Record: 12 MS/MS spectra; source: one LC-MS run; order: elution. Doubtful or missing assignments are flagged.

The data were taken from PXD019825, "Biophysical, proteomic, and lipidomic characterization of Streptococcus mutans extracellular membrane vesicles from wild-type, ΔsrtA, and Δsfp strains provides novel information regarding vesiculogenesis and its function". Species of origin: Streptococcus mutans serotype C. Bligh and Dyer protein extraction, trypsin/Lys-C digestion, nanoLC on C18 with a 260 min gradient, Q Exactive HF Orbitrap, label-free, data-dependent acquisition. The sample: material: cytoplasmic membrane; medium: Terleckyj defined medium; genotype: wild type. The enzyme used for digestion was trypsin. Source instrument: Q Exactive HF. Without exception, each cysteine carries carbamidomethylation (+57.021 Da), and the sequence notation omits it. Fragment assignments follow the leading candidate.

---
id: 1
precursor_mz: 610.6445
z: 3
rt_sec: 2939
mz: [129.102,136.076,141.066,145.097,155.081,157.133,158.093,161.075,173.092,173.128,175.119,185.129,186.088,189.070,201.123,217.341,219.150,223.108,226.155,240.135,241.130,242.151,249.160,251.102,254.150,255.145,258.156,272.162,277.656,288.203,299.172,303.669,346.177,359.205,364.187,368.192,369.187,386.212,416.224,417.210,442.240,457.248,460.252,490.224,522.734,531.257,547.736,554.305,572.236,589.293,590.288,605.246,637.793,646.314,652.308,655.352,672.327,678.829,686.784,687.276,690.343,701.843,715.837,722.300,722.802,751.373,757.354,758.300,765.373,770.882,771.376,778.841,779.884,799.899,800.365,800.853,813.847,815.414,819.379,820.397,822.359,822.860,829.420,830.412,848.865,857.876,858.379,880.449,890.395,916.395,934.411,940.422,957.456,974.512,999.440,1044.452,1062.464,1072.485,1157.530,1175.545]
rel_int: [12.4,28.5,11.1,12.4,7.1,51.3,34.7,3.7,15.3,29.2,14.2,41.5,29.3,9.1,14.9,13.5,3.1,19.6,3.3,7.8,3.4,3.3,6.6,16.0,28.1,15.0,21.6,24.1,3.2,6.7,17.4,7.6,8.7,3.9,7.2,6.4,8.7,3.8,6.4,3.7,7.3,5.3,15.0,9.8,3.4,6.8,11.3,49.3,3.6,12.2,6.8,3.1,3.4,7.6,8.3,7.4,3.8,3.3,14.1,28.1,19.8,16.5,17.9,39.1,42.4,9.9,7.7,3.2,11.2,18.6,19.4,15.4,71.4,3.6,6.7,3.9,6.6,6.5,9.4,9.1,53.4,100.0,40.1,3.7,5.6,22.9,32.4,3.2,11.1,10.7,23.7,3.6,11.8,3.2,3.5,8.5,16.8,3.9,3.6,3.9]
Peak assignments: 652.308 y12(2+) | 701.843 y13(2+) +V | 751.373 y14(2+) +V | 779.884 y15(2+) +G | 829.420 y16(2+) +V | 173.092 b2 +AT | 272.162 b3 +V | 757.354 b15(2+) | 129.102 y1-18 | 770.882 y15-18(2+) | 771.376 y15-17(2+) | 155.081 b2-18 | 254.150 b3-18 | 145.097 a2
Candidate: ATVGVVGNEQHGLVNLGK plus a calcium ion in place of two protons (+37.947 Da), site not determined
Assignment confidence: uncertain

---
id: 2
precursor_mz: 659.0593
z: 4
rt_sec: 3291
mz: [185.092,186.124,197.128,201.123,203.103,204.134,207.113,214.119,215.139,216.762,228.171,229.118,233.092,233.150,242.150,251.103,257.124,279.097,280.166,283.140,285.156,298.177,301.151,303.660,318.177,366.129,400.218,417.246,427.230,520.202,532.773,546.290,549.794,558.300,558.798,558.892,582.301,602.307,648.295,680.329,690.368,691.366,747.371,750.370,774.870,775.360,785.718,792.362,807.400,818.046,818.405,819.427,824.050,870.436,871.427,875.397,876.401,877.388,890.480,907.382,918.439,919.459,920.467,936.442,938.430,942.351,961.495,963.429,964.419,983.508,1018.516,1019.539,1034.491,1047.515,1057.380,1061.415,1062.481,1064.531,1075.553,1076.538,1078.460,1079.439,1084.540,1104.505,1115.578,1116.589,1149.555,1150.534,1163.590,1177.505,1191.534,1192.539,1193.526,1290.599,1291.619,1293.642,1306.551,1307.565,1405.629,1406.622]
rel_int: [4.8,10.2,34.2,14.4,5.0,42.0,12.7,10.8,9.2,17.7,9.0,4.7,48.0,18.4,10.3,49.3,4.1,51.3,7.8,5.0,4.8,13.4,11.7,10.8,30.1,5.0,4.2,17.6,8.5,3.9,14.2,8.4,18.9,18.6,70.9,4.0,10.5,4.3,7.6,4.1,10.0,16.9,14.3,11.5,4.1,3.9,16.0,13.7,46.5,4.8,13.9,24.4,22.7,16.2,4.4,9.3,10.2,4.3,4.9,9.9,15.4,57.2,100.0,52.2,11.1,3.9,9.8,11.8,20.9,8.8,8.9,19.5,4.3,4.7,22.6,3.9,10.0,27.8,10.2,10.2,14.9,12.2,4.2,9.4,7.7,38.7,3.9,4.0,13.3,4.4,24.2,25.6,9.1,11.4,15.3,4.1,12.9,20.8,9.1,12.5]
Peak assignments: 204.134 y2 +GK | 318.177 y3 +N | 417.246 y4 +V | 546.290 y5 +E | 750.370 y7 +GF | 807.400 y8 +G | 936.442 y9 +E | 1064.531 y10 +K | 532.773 y10(2+) | 1163.590 y11 +V | 582.301 y11(2+) | 680.329 y19(3+) | 785.718 y22(3+) +STQ | 824.050 y23(3+) +D | 279.097 b2 +YD | 366.129 b3 +S | 186.124 y2-18 | 301.151 y3-17 | 400.218 y4-17 | 918.439 y9-18 | 1047.515 y10-17 | 251.103 a2
Candidate: YDSTQGRFDGN[Deamidated]VEVKEGGFEVNGK
Assignment confidence: uncertain
Also possible: YDSTQGRFDGNVEVKEGGFEVNGK selected as M+1 [outside chance]; YDSTQ[Deamidated]GRFDGNVEVKEGGFEVNGK [outside chance]

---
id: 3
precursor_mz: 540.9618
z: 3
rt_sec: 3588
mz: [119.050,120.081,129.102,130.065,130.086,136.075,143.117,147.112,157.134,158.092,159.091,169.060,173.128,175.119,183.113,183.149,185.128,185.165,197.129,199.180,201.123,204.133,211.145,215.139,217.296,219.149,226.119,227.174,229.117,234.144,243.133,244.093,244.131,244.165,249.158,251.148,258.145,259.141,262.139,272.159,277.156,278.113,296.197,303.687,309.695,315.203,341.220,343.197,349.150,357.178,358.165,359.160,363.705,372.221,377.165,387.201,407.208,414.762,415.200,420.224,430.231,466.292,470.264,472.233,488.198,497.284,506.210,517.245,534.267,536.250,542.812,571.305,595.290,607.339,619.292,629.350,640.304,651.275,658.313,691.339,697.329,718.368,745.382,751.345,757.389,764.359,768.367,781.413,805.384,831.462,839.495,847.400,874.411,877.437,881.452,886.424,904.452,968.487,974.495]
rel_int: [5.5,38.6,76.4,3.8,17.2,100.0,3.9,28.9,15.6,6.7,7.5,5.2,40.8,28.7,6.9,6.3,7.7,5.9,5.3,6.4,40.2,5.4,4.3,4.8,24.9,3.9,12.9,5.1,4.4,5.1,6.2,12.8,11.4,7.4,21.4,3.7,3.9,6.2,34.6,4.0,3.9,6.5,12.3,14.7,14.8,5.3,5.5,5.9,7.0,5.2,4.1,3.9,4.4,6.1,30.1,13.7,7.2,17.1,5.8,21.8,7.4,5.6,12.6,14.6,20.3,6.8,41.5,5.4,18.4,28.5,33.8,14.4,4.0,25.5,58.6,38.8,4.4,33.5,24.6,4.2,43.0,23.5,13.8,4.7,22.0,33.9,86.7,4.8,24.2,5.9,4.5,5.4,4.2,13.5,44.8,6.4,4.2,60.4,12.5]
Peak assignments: 175.119 y1 +R | 407.208 y3 +MT | 536.250 y4 +E | 651.275 y5 +D | 764.359 y6 +L | 877.437 y7 +L | 974.495 y8 +P | 372.221 b6(2+) | 542.812 b9(2+) +LLD | 607.339 b10(2+) +E | 158.092 y1-17 | 259.141 y2-17 | 466.292 b4-17 | 629.350 b5-17 | 363.705 b6-17(2+) | 839.495 b7-17 | 136.075 imm Y
Candidate: RRLGYPLLDEMTR selected as M+1
Assignment confidence: secure
Calculated monoisotopic mass: 1618.8613 Da | Bonds covered: 7 of 12 | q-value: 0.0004 | Order not shown by the fragments: R1-Y5, M11-T12

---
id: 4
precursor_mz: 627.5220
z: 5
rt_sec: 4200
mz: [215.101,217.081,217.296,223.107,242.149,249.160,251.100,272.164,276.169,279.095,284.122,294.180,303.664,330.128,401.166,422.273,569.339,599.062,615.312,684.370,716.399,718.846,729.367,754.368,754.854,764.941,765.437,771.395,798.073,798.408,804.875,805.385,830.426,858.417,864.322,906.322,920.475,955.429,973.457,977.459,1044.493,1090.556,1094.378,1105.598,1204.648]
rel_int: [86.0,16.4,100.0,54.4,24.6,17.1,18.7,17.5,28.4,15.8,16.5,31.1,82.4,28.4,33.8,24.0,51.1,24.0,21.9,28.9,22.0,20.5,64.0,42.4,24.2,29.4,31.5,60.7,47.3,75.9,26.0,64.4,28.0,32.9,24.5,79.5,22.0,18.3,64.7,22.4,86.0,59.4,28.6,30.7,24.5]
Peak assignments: 830.426 y7 | 1105.598 y9 +FK | 1204.648 y10 +V | 716.399 y12(2+) +VK | 764.941 y13(2+) +P | 1090.556 y19(2+) | 798.073 y21(3+) +PD | 242.149 b3 +GAI | 569.339 y5-17 | 765.437 y13(2+)+i | 798.408 y21(3+)+i
Candidate: GAIADVDVPDAEQEGHPVKVFKDENLALR selected as M+1
Assignment confidence: favoured
Also possible: GAIADVDVPDAEQ[Deamidated]EGHPVKVFKDENLALR [outside chance]
Deamidation and a 13C precursor both add about 1 Da.

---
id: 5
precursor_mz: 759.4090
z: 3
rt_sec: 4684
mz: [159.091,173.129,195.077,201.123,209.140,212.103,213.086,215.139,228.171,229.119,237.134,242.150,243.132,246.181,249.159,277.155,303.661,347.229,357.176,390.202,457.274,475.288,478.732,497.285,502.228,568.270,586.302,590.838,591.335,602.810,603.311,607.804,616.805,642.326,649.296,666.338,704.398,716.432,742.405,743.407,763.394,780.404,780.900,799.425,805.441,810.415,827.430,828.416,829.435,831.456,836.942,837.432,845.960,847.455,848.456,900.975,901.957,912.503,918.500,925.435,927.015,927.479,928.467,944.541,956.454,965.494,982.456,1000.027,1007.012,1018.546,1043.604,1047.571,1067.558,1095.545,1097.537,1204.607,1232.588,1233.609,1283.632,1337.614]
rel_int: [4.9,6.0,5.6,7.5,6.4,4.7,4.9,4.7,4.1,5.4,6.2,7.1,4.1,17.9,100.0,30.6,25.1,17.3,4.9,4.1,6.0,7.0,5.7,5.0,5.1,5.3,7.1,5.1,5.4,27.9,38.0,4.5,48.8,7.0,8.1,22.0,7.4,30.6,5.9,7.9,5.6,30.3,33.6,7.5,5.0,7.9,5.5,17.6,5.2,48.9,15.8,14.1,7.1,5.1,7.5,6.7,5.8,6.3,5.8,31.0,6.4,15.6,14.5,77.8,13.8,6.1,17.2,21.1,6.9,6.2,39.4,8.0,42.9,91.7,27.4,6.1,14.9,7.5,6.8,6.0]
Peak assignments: 246.181 y2 +VK | 347.229 y3 +T | 475.288 y4 +Q | 716.432 y6 +LQ | 831.456 y7 +D | 944.541 y8 +I | 1043.604 y9 +V | 590.838 y10(2+) +H | 1000.027 y17(2+) | 277.155 b2 +YI | 810.415 b6 | 925.435 b7 +N[Deamidated] | 982.456 b8 +G | 1095.545 b9 +I | 1232.588 b10 +H | 616.805 b10(2+) | 666.338 b11(2+) +V | 780.404 b13(2+) +ID | 836.942 b14(2+) +L | 900.975 b15(2+) +Q | 228.171 y2-18 | 457.274 y4-18 | 1047.571 y18-18(2+) | 607.804 b10-18(2+) | 828.416 b14-17(2+) | 1007.012 b17-17(2+) | 249.159 a2 | 1067.558 a9 | 1204.607 a10 | 173.129 internal TV-28 | 201.123 internal TV | 209.140 internal HV-28 | 229.119 internal ID | 237.134 internal HV | 242.150 internal LQ | 357.176 internal DLQ | 502.228 internal TERN[Deamidated] | 591.335 y10(2+)+i | 780.900 b13(2+)+i
Candidate: YIFTERN[Deamidated]GIHVIDLQQTVK selected as M+1
Assignment confidence: probable
Calculated monoisotopic mass: 2274.2008 Da | Bonds covered: 13 of 18 | Order not shown by the fragments: Y1-I2, F3-R6, V18-K19

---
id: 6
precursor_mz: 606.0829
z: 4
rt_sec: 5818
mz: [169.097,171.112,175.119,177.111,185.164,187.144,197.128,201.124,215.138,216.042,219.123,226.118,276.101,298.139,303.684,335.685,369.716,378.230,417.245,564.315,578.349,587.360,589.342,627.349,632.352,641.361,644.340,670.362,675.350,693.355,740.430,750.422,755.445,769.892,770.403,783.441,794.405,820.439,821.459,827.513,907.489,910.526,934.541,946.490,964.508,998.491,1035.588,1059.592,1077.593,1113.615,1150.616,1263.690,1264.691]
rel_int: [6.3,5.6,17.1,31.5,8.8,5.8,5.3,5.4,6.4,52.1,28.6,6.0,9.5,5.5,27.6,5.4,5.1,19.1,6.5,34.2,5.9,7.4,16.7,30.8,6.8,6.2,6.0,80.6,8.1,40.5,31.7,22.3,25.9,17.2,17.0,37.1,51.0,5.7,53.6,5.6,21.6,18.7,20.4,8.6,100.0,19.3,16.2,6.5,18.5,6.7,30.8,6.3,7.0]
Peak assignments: 587.360 y5 | 750.422 y6 +Y | 821.459 y7 +A | 934.541 y8 +I | 1035.588 y9 +T | 1150.616 y10 +D | 1263.690 y11 +L | 632.352 y11(2+) | 769.892 y14(2+) +SGM | 670.362 b6 | 335.685 b6(2+) | 783.441 b7 +I | 693.355 b13(2+) | 755.445 a7 | 276.101 internal SGM | 1264.691 y11+i
Candidate: SALRQNIVSGMLDTIAYNVARK selected as M+1
Assignment confidence: probable
Calculated monoisotopic mass: 2419.3006 Da | Bonds covered: 10 of 21 | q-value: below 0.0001 | Order not shown by the fragments: S1-N6, S9-M11, N18-K22

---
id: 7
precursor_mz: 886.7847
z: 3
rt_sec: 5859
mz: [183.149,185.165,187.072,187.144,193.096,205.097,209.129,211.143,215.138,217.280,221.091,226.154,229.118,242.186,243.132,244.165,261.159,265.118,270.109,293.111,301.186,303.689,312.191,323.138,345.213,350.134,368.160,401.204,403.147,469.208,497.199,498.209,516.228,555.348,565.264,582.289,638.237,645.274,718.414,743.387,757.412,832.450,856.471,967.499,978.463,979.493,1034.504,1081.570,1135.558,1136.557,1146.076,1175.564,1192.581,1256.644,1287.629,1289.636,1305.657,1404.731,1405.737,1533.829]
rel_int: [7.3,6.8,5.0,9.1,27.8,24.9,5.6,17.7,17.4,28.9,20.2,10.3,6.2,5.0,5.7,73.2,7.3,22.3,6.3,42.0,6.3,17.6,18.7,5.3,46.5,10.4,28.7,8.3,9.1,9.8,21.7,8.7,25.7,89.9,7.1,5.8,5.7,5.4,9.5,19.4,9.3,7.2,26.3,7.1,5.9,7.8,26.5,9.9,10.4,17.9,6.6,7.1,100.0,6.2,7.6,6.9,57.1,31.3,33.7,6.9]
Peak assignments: 244.165 y2 +PK | 345.213 y3 +T | 555.348 y5 +PI | 718.414 y6 +Y | 832.450 y7 +N | 1034.504 y9 +SD | 1135.558 y10 +T | 1192.581 y11 +G | 1305.657 y12 +I | 1404.731 y13 +V | 205.097 b2 +FG | 368.160 b3 +Y | 497.199 b4 +E | 226.154 y2-18 | 1175.564 y11-17 | 469.208 a4 | 183.149 internal PI-28 | 187.072 internal DA | 187.144 internal IT-28 | 193.096 internal GY-28 | 211.143 internal PI | 215.138 internal IT | 221.091 internal GY | 229.118 internal LD | 242.186 internal LK | 243.132 internal EL | 265.118 internal YE-28 | 293.111 internal YE | 312.191 internal PIT | 350.134 internal GYE | 401.204 internal LDAT | 403.147 internal DATD | 1136.557 y10+i | 1405.737 y13+i
Candidate: FGYELDATDLKVIGTSDNYPITPK selected as M+1
Assignment confidence: secure
Calculated monoisotopic mass: 2656.3272 Da | Bonds covered: 13 of 23 | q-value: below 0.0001 | Order not shown by the fragments: F1-G2, L5-K11, S16-D17, P20-I21, P23-K24

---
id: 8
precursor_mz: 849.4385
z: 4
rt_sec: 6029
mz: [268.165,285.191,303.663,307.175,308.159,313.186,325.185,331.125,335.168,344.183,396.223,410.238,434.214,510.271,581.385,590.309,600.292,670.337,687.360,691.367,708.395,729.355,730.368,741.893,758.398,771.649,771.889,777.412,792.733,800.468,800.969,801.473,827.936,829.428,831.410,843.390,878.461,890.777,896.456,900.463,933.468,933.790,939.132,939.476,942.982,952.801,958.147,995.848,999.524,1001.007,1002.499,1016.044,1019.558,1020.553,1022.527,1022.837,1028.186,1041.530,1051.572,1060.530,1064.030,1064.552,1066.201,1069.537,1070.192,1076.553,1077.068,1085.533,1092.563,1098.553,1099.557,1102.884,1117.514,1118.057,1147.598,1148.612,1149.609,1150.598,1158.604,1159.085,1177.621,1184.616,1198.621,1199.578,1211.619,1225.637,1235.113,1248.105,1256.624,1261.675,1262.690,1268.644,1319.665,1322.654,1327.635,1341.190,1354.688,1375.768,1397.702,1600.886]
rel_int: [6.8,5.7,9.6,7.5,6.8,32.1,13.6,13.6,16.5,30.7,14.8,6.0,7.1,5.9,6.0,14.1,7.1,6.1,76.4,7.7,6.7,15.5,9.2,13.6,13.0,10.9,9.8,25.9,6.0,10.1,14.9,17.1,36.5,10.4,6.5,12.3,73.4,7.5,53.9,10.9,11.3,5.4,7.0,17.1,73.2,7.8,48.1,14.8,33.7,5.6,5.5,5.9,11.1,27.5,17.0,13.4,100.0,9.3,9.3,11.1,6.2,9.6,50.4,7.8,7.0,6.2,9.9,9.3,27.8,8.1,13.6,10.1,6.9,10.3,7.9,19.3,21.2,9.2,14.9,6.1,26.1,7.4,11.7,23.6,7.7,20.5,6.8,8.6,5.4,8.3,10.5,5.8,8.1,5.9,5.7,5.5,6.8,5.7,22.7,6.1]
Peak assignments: 434.214 y3 +MQR | 590.309 y5 +GV | 687.360 y6 +P | 344.183 y6(2+) | 758.398 y7 +A | 829.428 y8 +A | 900.463 y9 +A | 1225.637 y12 +PVE | 691.367 y13(2+) +R | 741.893 y14(2+) +T | 777.412 y15(2+) +A | 827.936 y16(2+) +T | 878.461 y17(2+) +T | 942.982 y18(2+) +E | 999.524 y19(2+) +I | 1064.030 y20(2+) +E | 1092.563 y21(2+) +G | 1177.621 y23(2+) +GL | 896.456 y26(3+) +PVD[Cation:Na] | 939.132 y27(3+) +Q | 958.147 y28(3+) +G | 995.848 y29(3+) +L | 1028.186 y30(3+) +P | 1066.201 y31(3+) +N | 313.186 b3 +VVN | 410.238 b4 +P | 708.395 b7 +LGQ | 1041.530 b10 +PVD[Cation:Na] | 1098.553 b11 +G | 1211.619 b12 +L | 1268.644 b13 +G | 1397.702 b14 +E | 1354.688 b27(2+) | 670.337 y6-17 | 1076.553 b21-18(2+) | 285.191 a3 | 268.165 internal PLG | 325.185 internal NPL | 396.223 internal PLGQ
Candidate: VVNPLGQPVDGLGEIETTATRPVEAAAPGVMQR and a sodium ion in place of a proton (+21.982 Da), position not fixed by the fragments
Assignment confidence: probable

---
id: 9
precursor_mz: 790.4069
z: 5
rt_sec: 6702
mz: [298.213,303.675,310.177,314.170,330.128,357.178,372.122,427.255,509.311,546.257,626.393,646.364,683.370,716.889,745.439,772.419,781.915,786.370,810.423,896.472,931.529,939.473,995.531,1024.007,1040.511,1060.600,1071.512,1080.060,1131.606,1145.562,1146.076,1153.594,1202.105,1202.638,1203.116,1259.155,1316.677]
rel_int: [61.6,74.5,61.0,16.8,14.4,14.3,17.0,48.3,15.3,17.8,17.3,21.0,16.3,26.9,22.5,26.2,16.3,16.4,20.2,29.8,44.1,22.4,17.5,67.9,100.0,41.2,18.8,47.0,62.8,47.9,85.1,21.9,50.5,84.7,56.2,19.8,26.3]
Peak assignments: 509.311 y4 | 646.364 y5 +H | 745.439 y6 +V | 931.529 y8 +SV | 1131.606 y10 +AE | 716.889 y13(2+) +TSL | 298.213 b3 +LIA | 626.393 b6 +VTQ | 772.419 y14-17(2+) | 1071.512 b19-18(2+) | 314.170 internal LAE
Candidate: LIAVTQLTSTSEEQMHDFQNIQTSLAESVVHYAKK selected as M+1
Assignment confidence: uncertain

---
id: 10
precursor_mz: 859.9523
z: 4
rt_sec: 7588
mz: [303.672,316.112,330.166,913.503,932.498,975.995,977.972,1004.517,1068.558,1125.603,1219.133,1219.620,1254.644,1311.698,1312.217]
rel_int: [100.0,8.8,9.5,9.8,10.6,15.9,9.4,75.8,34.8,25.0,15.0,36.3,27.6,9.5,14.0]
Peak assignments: 975.995 y17(2+) | 1004.517 y18(2+) +G | 1068.558 y19(2+) +K | 1219.133 y22(2+) +GML | 1254.644 y23(2+) +A | 316.112 internal DEA | 330.166 internal TLD
Candidate: LTLDEAATLAGMLKGPGIYNPLYSIENATSRR selected as M+1
Assignment confidence: uncertain

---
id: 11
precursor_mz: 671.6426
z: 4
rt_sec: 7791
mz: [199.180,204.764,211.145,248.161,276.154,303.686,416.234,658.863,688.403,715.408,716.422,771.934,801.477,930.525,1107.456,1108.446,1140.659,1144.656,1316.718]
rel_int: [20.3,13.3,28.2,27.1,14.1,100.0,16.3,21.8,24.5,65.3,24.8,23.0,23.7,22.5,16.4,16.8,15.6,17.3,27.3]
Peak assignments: 248.161 y2 +TK | 1144.656 y10 | 1316.718 y12 +GD | 658.863 y12(2+) | 715.408 y13(2+) +L | 771.934 y14(2+) +I | 688.403 b6 | 801.477 b7 +I | 930.525 b8 +E | 1140.659 b10 +PI | 211.145 internal PI
Candidate: LKFEGLIEPIILGDATEVRNLLTK selected as M+1
Assignment confidence: probable
Calculated monoisotopic mass: 2681.5368 Da | Bonds covered: 8 of 23 | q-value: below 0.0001 | Order not shown by the fragments: L1-L6, P9-I10, G13-D14, A15-L22, T23-K24

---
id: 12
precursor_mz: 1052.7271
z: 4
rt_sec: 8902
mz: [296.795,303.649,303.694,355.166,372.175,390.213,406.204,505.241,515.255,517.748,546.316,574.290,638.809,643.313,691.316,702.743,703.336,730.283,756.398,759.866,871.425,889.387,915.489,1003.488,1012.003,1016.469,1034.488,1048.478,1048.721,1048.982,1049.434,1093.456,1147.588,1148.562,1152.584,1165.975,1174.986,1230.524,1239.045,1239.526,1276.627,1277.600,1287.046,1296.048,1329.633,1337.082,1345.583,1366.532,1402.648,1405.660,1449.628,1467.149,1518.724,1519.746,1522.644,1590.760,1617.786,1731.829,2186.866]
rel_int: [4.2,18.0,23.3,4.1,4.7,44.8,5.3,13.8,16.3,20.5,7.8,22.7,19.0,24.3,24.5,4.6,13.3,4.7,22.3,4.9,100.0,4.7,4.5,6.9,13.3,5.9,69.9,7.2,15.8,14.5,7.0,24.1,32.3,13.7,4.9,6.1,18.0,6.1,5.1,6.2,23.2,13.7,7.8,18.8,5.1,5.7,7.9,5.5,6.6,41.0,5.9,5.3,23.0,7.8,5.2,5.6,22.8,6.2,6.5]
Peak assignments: 390.213 y3 +GWK | 505.241 y4 +D | 691.316 y5 +W | 1049.434 y8 +END | 1366.532 y11 +AMD | 1093.456 y18(2+) | 1174.986 y19(2+) +Y | 1239.045 y20(2+) +K | 1296.048 y21(2+) +N | 1345.583 y22(2+) +V | 515.255 b5 | 643.313 b6 +Q | 756.398 b7 +I | 871.425 b8 +D | 1034.488 b9 +Y | 517.748 b9(2+) | 1147.588 b10 +I | 574.290 b10(2+) | 1276.627 b11 +E | 638.809 b11(2+) | 1405.660 b12 +E | 703.336 b12(2+) | 1518.724 b13 +L | 759.866 b13(2+) | 1617.786 b14 +V | 1731.829 b15 +N | 1012.003 b17(2+) +KY | 1165.975 y19-18(2+) | 1230.524 y20-17(2+) | 1287.046 y21-18(2+) | 1337.082 y22-17(2+) | 1522.644 y25-17(2+) | 1016.469 b9-18 | 1003.488 b17-17(2+) | 1048.478 precursor-17(4+) | 372.175 internal IEE | 1048.721 precursor-17(4+)+i
Candidate: RSAAEQIDYIEELVNKYPIITIEDAMDENDWDGWK and a calcium ion in place of two protons (+37.947 Da), position not fixed by the fragments
Assignment confidence: probable